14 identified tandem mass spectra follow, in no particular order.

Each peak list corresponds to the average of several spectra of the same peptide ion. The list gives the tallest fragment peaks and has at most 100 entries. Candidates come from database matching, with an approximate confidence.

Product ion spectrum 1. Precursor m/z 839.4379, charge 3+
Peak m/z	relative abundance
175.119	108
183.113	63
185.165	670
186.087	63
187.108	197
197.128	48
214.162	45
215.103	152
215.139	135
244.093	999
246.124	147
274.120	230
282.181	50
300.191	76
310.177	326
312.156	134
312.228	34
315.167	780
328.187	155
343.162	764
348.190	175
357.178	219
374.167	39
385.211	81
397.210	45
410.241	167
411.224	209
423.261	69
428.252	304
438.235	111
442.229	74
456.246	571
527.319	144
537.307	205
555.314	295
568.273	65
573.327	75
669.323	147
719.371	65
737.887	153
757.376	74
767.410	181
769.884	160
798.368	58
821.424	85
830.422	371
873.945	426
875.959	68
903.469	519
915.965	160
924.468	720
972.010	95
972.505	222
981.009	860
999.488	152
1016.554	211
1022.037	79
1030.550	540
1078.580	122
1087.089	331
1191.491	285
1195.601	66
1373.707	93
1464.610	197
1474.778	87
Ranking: {"GADVLVLTSGQ(deam)TDNKIHGTANIYK": "98%"}
Theoretical neutral mass: 2515.2918 Da
Intensity explained: 43%
From protein: Uncharacterized protein YahO (yahO, P75694)
Position in protein: 66-89
Organism: Escherichia coli
Order not shown by the fragments: G1-D3, L7-Q11, T12-K15, G18-A20, Y23-K24
Matched peaks:
b3: 244.093
y2: 310.177
internal VLV: 312.228
a4: 315.167
internal DVL: 328.187
b4: 343.162
y3: 423.261
a5: 428.252
b5-18: 438.235
b5: 456.246
a6: 527.319
y4: 537.307
b6: 555.314
y13(2+): 737.887
b17(2+): 875.959
y8: 903.469
y18-18(2+): 972.505
y9: 1016.554
y19-18(2+): 1022.037
y20-18(2+): 1078.580
y13: 1474.778

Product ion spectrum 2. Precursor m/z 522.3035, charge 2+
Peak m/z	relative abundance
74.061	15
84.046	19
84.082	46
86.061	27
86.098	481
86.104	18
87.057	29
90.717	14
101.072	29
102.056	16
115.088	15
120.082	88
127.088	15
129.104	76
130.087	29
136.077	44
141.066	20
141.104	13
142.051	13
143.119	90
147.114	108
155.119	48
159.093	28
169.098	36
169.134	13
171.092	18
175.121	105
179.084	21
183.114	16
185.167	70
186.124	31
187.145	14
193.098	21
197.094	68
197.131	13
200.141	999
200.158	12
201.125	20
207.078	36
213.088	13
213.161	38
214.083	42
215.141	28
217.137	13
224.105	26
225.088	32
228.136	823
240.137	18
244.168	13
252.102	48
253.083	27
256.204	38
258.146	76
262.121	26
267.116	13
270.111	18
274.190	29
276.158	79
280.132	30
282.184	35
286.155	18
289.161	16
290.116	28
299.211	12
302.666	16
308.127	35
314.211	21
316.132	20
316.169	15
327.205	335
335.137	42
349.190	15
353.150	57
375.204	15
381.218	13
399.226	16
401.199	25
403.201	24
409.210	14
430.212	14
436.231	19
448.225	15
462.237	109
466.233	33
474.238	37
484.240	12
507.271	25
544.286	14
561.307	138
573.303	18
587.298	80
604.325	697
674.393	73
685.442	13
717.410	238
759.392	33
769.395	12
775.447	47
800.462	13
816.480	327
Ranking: {"(cam)-GLVIPAFNR": "99%"}
Theoretical neutral mass: 1042.5924 Da
Intensity explained: 65%
From protein: Type I restriction enzyme EcoKI endonuclease subunit (hsdR, P08956)
Position in protein: 701-709
Organism: Escherichia coli
Order not shown by the fragments: G1-L2
Matched peaks:
imm L/I: 86.098
a1: 87.057
imm F: 120.082
internal PA-28: 141.104
internal PA: 169.098
y1: 175.121
internal LV-28: 185.167
a2: 200.141
internal LV: 213.161
b2: 228.136
internal FN: 262.121
internal IPA: 282.184
y2: 289.161
a3: 299.211
y5(2+): 302.666
internal PAF: 316.169
b3: 327.205
internal PAFN: 430.212
y3: 436.231
y4: 507.271
y5-17: 587.298
y5: 604.325
y6: 717.410
y7: 816.480

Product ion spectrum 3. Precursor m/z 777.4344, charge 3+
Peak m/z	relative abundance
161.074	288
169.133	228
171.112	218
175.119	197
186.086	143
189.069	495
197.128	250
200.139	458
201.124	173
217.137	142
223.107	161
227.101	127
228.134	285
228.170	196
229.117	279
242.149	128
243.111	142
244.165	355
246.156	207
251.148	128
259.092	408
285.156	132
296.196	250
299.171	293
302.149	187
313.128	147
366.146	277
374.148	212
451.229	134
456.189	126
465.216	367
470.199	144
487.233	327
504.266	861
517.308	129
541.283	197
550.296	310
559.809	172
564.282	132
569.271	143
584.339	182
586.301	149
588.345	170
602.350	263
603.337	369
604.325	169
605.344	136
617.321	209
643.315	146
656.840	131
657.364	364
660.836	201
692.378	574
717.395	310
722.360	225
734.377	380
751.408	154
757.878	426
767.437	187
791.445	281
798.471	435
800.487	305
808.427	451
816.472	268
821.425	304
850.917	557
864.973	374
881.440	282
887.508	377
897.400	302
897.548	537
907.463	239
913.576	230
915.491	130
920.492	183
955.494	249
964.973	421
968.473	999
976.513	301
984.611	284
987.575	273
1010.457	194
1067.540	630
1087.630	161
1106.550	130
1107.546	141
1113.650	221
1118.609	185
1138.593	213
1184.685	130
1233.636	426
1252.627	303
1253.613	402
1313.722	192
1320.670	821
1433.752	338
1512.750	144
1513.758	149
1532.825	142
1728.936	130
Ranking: {"AKSTLTPVVISN(deam)MDEIKELIK": "99%"}
Theoretical neutral mass: 2329.2815 Da
Intensity explained: 21%
From protein: PTS system glucose-specific EIIA component (crr, P69783)
Position in protein: 132-152
Organism: Escherichia coli
Order not shown by the fragments: A1-K2, S3-L5, P7-V8, D14-K21
Matched peaks:
b2: 200.139
b5-18(2+): 242.149
internal PVV: 296.196
y9(2+): 559.809
b6-18: 584.339
b6: 602.350
y10(2+): 617.321
y11(2+): 660.836
b8: 798.471
y15(2+): 864.973
b9: 897.548
y16(2+): 915.491
y8: 987.575
y9: 1118.609
y10: 1233.636
y11: 1320.670
y12: 1433.752
y13: 1532.825
y15: 1728.936

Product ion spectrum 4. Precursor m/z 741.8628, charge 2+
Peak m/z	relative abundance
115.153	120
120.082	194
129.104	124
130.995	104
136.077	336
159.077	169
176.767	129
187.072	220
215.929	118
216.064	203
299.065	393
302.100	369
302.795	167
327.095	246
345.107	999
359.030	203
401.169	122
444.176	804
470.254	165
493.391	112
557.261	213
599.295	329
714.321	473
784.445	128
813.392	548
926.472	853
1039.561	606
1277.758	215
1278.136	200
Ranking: {"(carb)-DGEVIIVDEHTGR": "99%"}
Theoretical neutral mass: 1481.7110 Da
Intensity explained: 66%
From protein: Protein translocase subunit SecA (secA, P10408)
Position in protein: 330-342
Organism: Escherichia coli
Order not shown by the fragments: D1-G2, H10-R13
Matched peaks:
internal TG: 159.077
internal GE: 187.072
b2: 216.064
b3-18: 327.095
b3: 345.107
b4: 444.176
y4: 470.254
b5: 557.261
y5: 599.295
y6: 714.321
y7: 813.392
y8: 926.472
y9: 1039.561

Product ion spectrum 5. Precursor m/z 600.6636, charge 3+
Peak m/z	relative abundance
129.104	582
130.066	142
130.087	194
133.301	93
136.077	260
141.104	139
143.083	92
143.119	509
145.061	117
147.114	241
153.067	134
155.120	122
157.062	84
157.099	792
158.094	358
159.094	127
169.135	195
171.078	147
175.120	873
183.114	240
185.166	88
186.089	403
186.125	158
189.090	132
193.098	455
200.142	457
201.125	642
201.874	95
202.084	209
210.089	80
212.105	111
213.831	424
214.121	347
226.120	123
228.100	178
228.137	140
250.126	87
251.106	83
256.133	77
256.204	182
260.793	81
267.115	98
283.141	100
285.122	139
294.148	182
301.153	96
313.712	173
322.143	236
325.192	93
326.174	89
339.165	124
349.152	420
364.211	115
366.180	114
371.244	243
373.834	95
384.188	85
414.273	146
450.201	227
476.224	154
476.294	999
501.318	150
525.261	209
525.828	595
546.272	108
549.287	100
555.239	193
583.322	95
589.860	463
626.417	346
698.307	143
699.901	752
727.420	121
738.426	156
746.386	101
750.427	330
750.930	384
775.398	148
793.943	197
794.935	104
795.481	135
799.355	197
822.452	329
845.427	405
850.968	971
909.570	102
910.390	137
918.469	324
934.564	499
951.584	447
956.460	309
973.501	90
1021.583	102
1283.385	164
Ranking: {"VGGSTY(cam)QVPVEVRPVR": "99%"}
Theoretical neutral mass: 1798.9690 Da
Intensity explained: 57%
From protein: Small ribosomal subunit protein uS7 (rpsG, P02359)
Position in protein: 80-95
Organism: Escherichia coli
Order not shown by the fragments: P9-E11, V12-R13, P14-V15
Matched peaks:
a2: 129.104
imm Y: 136.077
internal GS: 145.061
b2: 157.099
y1-17: 158.094
internal ST-18: 171.078
y1: 175.120
y3(2+): 186.125
internal ST: 189.090
internal QV-28: 200.142
internal GGS: 202.084
b3: 214.121
internal QV: 228.137
b4-18: 283.141
internal TY(cam)-28: 294.148
b4: 301.153
y5(2+): 313.712
internal TY(cam): 322.143
internal QVP: 325.192
internal PVE: 326.174
internal Y(cam)Q: 349.152
y3: 371.244
b5-18: 384.188
internal TY(cam)Q: 450.201
y8(2+): 476.294
y9(2+): 525.828
y10(2+): 589.860
y5: 626.417
y11(2+): 699.901
y6-17: 738.426
y12(2+): 750.427
y12(2+) iso1: 750.930
y13(2+): 793.943
y14(2+): 822.452
y15(2+): 850.968
y8-17: 934.564
y8: 951.584

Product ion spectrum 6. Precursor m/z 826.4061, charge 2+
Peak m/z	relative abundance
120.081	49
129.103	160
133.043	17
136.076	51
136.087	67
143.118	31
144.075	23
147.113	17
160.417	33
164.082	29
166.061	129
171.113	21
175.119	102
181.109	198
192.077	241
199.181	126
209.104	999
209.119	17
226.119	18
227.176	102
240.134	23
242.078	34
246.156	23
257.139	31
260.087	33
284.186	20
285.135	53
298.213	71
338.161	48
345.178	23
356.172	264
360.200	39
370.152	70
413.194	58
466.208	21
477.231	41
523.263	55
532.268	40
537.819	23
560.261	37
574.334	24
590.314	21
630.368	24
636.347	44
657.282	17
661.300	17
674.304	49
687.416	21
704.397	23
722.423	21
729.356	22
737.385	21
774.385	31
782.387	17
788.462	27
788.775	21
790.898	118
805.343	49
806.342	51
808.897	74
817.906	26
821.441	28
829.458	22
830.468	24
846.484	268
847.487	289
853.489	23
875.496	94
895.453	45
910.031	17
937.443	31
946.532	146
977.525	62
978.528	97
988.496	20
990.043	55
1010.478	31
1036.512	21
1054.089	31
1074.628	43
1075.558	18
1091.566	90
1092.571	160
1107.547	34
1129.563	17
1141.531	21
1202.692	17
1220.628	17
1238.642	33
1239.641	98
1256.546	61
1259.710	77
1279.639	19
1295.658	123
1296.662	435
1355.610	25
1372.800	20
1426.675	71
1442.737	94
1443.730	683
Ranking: {"AHF(deam)GFNMPILYNAR": "99%"}
Theoretical neutral mass: 1650.7977 Da
Intensity explained: 36%
From protein: Glyoxylate/hydroxypyruvate reductase B (ghrB, P37666)
Position in protein: 164-177
Organism: Escherichia coli
Order not shown by the fragments: A1-H2, P8-I9
Matched peaks:
imm F: 120.081
imm Y: 136.076
y1: 175.119
a2: 181.109
internal IL-28: 199.181
b2: 209.104
internal IL: 227.176
y2: 246.156
y3: 360.200
y4: 523.263
y5: 636.347
b6-18: 657.282
y7-17: 829.458
y7: 846.484
y7 iso1: 847.487
y8: 977.525
y9: 1091.566
y10: 1238.642
y11: 1295.658
y12-17: 1426.675

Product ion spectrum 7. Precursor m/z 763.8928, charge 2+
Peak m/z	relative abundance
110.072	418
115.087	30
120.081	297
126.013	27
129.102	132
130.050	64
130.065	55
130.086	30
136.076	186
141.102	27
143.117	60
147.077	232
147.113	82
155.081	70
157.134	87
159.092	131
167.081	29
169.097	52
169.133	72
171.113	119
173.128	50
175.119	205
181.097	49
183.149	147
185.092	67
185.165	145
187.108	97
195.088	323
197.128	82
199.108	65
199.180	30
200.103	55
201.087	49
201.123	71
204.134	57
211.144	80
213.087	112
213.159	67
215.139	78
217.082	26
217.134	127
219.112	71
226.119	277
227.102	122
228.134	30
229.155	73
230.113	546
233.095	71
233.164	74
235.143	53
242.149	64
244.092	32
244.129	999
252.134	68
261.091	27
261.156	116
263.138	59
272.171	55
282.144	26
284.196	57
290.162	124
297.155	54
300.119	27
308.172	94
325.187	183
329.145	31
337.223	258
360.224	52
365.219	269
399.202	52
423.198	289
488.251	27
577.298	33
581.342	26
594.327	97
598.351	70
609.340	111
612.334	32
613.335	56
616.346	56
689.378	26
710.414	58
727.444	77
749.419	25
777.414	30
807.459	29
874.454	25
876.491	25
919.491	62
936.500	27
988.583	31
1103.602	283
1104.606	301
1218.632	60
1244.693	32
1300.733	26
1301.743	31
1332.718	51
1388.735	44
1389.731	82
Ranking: {"HGLDPAQ(deam)MALAFVR": "99%"}
Theoretical neutral mass: 1525.7711 Da
Intensity explained: 22%
From protein: Protein tas (tas, P0A9T4)
Position in protein: 284-297
Organism: Escherichia coli
Order not shown by the fragments: P5-A6, M8-V13
Matched peaks:
imm H: 110.072
imm F: 120.081
y1: 175.119
b2: 195.088
b3-18: 290.162
b3: 308.172
b4: 423.198
y7: 807.459
y8-17: 919.491
y8: 936.500
y10: 1104.606
y12: 1332.718
y13: 1389.731

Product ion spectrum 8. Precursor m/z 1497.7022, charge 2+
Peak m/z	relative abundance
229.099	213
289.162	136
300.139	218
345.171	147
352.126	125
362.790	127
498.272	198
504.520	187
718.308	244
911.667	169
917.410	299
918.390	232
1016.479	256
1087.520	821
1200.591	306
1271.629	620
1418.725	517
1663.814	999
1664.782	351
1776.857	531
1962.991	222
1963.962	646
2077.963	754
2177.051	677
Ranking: {"TTTDPMAVVDWINMF(deam)ALAVNEENAAGGR": "90%"}
Theoretical neutral mass: 2993.3899 Da
Intensity explained: 56%
From protein: L-serine dehydratase 2 (sdaB, P30744)
Position in protein: 253-280
Organism: Escherichia coli
Order not shown by the fragments: T1-A7, V8-D10, W11-I12, N13-F15, N20-A25, G26-R28
Matched peaks:
internal PM: 229.099
y3: 289.162
internal PMA: 300.139
internal PMAVV: 498.272
b7: 718.308
y9: 917.410
y10: 1016.479
y11: 1087.520
y12: 1200.591
y13: 1271.629
y16: 1664.782
y18: 1963.962
b19: 2077.963

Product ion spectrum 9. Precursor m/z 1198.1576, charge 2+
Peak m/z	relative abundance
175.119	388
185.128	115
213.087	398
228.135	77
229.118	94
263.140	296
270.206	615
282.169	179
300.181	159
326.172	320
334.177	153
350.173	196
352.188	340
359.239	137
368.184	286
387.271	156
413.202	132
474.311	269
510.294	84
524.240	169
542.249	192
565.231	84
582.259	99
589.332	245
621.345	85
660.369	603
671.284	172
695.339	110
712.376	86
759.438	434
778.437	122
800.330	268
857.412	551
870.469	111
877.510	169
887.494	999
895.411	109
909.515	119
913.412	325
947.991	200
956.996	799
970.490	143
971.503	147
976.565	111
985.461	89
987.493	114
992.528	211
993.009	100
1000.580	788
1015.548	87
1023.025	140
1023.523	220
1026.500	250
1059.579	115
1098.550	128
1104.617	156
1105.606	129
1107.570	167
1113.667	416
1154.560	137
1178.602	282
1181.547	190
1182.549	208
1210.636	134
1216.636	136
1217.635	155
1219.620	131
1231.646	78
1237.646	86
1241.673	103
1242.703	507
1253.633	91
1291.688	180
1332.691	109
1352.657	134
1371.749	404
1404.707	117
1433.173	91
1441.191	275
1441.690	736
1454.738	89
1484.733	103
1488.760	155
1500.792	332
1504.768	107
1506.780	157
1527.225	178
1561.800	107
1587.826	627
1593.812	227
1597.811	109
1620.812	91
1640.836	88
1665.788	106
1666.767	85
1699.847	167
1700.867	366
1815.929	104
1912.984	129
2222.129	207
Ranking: {"AVKIAPDLSEEELIQVADSLVR": "99%"}
Theoretical neutral mass: 2394.3006 Da
Intensity explained: 39%
From protein: Dihydroorotate dehydrogenase (quinone) (pyrD, P0A7E1)
Position in protein: 215-236
Organism: Escherichia coli
Order not shown by the fragments: A1-I4, D7-L8, D18-S19, L20-V21
Matched peaks:
y1: 175.119
internal PDL: 326.172
y3: 387.271
internal PDLS: 413.202
internal PDLSE: 542.249
y5: 589.332
y6: 660.369
internal PDLSEE: 671.284
y7: 759.438
y8-17: 870.469
b9-18: 877.510
y8: 887.494
y17-18(2+): 947.991
y17(2+): 956.996
y18(2+): 992.528
y9: 1000.580
y10: 1113.667
y11: 1242.703
y12: 1371.749
y13: 1500.792
y14: 1587.826
y16: 1815.929
y17: 1912.984

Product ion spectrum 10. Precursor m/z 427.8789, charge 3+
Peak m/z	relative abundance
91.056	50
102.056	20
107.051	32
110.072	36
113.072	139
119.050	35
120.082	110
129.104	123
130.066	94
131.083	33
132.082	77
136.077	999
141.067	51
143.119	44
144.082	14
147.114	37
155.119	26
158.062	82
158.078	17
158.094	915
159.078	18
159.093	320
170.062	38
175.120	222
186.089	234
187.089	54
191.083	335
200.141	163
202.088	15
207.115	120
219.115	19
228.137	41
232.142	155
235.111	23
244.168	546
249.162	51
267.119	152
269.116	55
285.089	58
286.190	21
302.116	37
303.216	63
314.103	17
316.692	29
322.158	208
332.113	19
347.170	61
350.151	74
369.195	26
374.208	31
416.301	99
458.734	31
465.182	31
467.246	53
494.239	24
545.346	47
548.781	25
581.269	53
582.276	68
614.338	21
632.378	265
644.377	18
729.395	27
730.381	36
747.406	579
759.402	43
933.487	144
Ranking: {"(cam)-GAYWDSEIKR": "99%"}
Theoretical neutral mass: 1280.6150 Da
Intensity explained: 64%
From protein: Bifunctional protein PutA (putA, P09546)
Position in protein: 435-444
Organism: Escherichia coli
Order not shown by the fragments: G1-A2
Matched peaks:
imm E: 102.056
imm Y: 136.077
a2: 158.094
imm W: 159.093
y1: 175.120
b2: 186.089
b2 iso1: 187.089
y3-17(2+): 200.141
internal AY-28: 207.115
internal AY: 235.111
y2-17: 286.190
internal WD: 302.116
y2: 303.216
internal DSE-18: 314.103
y5(2+): 316.692
internal YW-28: 322.158
internal DSE: 332.113
internal YW: 350.151
y6(2+): 374.208
y3: 416.301
y7-17(2+): 458.734
internal YWD: 465.182
y7(2+): 467.246
y4: 545.346
y8(2+): 548.781
y5: 632.378
y6-18: 729.395
y6-17: 730.381
y6: 747.406
y7: 933.487

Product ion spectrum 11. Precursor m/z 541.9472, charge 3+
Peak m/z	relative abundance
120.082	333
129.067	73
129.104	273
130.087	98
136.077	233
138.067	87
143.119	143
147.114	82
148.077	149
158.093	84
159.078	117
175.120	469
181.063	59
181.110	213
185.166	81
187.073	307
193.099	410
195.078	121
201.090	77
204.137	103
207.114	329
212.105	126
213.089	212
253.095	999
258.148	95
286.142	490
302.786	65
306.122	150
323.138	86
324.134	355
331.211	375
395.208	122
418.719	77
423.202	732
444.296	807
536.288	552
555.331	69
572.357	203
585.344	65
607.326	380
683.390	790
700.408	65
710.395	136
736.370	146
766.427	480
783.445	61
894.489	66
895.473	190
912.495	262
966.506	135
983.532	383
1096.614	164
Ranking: {"HDAVIAEM(cam)QQLGVR": "99%"}
Theoretical neutral mass: 1622.8199 Da
Intensity explained: 58%
From protein: Fructose-1,6-bisphosphatase 1 class 2 (glpX, P0A9C9)
Position in protein: 167-180
Organism: Escherichia coli
Order not shown by the fragments: H1-D2, G12-V13
Matched peaks:
y1-17: 158.093
internal DA-28: 159.078
y1: 175.120
internal DA: 187.073
internal AE: 201.090
b4(2+): 212.105
b2: 253.095
internal DAV: 286.142
b3-18: 306.122
b3: 324.134
y3: 331.211
a4: 395.208
b4: 423.202
y4: 444.296
b5: 536.288
y5-17: 555.331
y5: 572.357
b6: 607.326
y6-17: 683.390
y6: 700.408
b7: 736.370

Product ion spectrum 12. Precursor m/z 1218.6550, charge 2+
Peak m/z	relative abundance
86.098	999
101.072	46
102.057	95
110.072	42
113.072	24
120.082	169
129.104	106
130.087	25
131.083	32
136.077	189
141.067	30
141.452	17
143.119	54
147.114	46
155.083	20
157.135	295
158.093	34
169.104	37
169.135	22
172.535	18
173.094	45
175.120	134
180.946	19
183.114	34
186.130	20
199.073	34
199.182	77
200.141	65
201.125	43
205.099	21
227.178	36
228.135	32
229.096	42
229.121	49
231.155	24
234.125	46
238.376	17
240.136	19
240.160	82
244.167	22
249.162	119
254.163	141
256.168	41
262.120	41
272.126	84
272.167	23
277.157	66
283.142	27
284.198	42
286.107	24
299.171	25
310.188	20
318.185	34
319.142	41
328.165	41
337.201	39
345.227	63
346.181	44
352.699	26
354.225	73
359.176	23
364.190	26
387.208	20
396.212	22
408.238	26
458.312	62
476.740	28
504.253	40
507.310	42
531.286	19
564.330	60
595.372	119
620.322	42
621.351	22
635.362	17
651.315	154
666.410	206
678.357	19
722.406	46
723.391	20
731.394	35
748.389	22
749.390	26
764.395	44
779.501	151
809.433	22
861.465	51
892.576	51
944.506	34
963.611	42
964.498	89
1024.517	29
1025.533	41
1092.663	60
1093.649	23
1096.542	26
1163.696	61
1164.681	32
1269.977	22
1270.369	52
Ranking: {"RPM(ox)AVGTGSESAIAEALLAHLGLR": "90%"}
Theoretical neutral mass: 2435.2955 Da
Intensity explained: 46%
From protein: Fructose-1-phosphate phosphatase YqaB (yqaB, P77475)
Position in protein: 103-126
Organism: Escherichia coli
Order not shown by the fragments: R1-P2, M3-I13, G22-L23
Matched peaks:
imm L/I: 86.098
imm E: 102.057
imm H: 110.072
y1-17: 158.093
y1: 175.120
internal AVG: 228.135
b2: 254.163
internal AIA: 256.168
internal AEA: 272.126
internal SAI: 272.167
internal LGL: 284.198
b3-64: 337.201
y3: 345.227
b4-64: 408.238
y4: 458.312
b5-64: 507.310
b6-64: 564.330
y5: 595.372
y6: 666.410
b8-64: 722.406
y7: 779.501
b9-64: 809.433
y8: 892.576
y9: 963.611
y10: 1092.663
y10 iso1: 1093.649
b12-64: 1096.542
y11: 1163.696
y11 iso1: 1164.681

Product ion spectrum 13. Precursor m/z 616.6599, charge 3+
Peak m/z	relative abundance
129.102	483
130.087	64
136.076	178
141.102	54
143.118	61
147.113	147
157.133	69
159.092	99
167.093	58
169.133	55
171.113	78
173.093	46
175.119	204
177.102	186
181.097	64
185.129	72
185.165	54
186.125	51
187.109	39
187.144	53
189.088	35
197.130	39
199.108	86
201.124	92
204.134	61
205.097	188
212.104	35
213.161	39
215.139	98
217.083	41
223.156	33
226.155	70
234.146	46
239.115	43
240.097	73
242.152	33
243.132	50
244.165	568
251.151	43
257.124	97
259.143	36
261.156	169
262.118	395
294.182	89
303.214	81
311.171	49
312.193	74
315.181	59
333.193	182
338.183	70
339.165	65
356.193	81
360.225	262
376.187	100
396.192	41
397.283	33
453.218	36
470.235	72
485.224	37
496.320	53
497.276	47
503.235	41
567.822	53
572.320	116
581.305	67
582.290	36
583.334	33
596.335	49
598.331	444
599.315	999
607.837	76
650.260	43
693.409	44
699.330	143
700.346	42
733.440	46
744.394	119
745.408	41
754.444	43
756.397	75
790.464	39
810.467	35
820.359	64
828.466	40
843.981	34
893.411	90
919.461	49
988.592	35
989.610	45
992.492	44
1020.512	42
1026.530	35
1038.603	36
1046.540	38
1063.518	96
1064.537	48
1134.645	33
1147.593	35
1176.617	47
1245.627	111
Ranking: {"GFGVPTLIAVH(cam)PENDPK": "99%"}
Theoretical neutral mass: 1846.9577 Da
Intensity explained: 30%
From protein: Ketol-acid reductoisomerase (NADP(+)) (ilvC, P05793)
Position in protein: 168-184
Organism: Escherichia coli
Order not shown by the fragments: G1-F2, P5-I8, A9-V10, P12-D15
Matched peaks:
y1-18: 129.102
y1-17: 130.087
y1: 147.113
a2: 177.102
b2: 205.097
y2-18: 226.155
y2: 244.165
b3: 262.118
internal PTL-18: 294.182
internal PTL: 312.193
internal LIAV: 397.283
internal PTLIA: 496.320
y6: 699.330
y13(2+): 744.394
y7: 893.411
y9: 1063.518
y9 iso1: 1064.537

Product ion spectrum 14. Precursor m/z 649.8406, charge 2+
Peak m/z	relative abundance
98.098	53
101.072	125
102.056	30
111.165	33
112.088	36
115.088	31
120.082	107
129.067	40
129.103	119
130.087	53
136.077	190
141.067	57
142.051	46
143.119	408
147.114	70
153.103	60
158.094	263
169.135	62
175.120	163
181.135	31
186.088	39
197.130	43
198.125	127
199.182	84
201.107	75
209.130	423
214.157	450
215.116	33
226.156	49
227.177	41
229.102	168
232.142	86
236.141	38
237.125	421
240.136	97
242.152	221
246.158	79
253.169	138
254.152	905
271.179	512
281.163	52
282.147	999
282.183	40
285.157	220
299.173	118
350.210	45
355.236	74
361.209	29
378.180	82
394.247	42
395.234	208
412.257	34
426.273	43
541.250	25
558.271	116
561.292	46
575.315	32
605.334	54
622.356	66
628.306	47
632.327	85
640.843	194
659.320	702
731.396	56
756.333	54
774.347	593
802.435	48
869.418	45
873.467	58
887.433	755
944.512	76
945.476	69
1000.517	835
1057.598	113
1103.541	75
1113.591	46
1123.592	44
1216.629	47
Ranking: {"(cam)-QILLDTYYGR": "99%"}
Theoretical neutral mass: 1297.6667 Da
Intensity explained: 53%
From protein: Bifunctional aldehyde-alcohol dehydrogenase AdhE (adhE, P0A9Q7)
Position in protein: 856-865
Organism: Escherichia coli
Order not shown by the fragments: none
Matched peaks:
imm Q: 101.072
imm R-17: 112.088
imm Y: 136.077
a1: 158.094
y1: 175.120
b1: 186.088
internal IL-28: 199.182
y2-17: 215.116
internal IL: 227.177
y2: 232.142
a2: 271.179
b2-18: 281.163
b2-17: 282.147
b2: 299.173
y3-17: 378.180
b3-18: 394.247
b3-17: 395.234
b3: 412.257
y4-17: 541.250
y4: 558.271
b5-18: 622.356
precursor-18(2+): 640.843
y5: 659.320
y6-18: 756.333
y6: 774.347
y7-18: 869.418
y7: 887.433
y8: 1000.517

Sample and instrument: The sample was obtained from Escherichia coli. Fragmentation was done with HCD.